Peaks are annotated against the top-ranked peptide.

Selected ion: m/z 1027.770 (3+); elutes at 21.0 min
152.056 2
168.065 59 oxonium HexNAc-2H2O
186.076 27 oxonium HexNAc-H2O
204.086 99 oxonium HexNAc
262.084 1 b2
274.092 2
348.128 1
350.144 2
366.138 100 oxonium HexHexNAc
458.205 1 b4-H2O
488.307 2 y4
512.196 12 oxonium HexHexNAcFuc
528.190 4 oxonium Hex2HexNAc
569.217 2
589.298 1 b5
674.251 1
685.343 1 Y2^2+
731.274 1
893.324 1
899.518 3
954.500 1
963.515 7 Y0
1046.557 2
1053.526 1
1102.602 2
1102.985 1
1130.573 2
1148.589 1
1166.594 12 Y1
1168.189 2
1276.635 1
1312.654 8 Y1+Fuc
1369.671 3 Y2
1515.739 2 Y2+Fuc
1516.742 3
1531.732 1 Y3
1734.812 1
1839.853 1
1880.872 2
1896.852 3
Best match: NM(ox)TLLVEK carrying about 2118 Da of N-glycan of unsettled composition
Confidence in the match: probable, 90%
Precursor neutral mass: 3080.288 Da

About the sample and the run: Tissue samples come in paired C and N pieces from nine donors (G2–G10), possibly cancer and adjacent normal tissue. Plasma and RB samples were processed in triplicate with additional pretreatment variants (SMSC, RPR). The proteins underwent trypsin digestion. Fragmentation: HCD.